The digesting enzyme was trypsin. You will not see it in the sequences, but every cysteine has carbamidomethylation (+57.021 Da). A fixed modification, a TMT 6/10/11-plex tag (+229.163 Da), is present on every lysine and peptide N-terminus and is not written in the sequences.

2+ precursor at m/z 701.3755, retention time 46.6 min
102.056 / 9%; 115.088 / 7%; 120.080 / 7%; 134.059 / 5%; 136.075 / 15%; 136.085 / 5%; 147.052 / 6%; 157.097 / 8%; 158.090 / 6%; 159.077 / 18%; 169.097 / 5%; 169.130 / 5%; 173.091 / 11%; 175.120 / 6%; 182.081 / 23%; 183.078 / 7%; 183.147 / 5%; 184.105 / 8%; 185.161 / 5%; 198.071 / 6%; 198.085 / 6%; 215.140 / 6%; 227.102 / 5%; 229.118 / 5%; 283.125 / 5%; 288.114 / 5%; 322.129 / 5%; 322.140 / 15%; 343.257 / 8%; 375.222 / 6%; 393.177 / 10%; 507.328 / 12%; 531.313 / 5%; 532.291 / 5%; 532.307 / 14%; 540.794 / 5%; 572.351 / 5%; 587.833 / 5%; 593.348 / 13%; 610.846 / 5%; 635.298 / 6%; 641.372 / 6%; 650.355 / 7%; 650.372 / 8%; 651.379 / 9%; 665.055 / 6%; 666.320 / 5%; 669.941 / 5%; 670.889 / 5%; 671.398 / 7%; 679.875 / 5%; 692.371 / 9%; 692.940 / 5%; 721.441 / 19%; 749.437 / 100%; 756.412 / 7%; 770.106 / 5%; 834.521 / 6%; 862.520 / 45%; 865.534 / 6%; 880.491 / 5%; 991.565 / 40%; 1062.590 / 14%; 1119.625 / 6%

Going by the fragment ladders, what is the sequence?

For precursor m/z 701.3755 and charge 2+: neutral mass 1400.736 Da.

With a proton (1.007) as the starting point, the b ladder from the N-terminus reads:
b1 343.257: +342.250 = L/I with the terminal +229.16
b3 593.348: +250.091 = a gap that may be S + Y (this step gives no order)
b4 650.372: +57.024 = G
b5 749.437: +99.065 = V
b6 862.520: +113.083 = L/I
b7 991.565: +129.045 = E
b8 1062.590: +71.025 = A
b9 1119.625: +57.035 = G
Interval from the last b ion to the full peptide (MH+ less H2O): 264.11 = a gap that may be T + Y (this step gives no order)

From these steps alone: L<250.091>GVLEAG<264.11>. I and L are not distinguished.

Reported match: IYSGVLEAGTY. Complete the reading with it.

YS weighs 250.095, for the gap of 250.091.
TY weighs 264.111, for the gap of 264.11.
Whole peptide: calculated 1400.739 Da, measured 1400.736.

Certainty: secure, 99%
What each peak is: {"b5": 749.437, "b6": 862.520, "b7": 991.565, "y1": 182.081, "a5": 721.441, "int GT": 159.077, "immonium Y": 136.075, "y3-H2O": 322.140, "b8": 1062.590, "b3": 593.348, "y4-H2O": 393.177, "prec-H2O++": 692.371, "immonium E": 102.056, "int GV": 157.097, "b1": 343.257, "b4": 650.372, "a6": 834.521, "b9": 1119.625, "y6-H2O": 635.298, "y2": 283.125}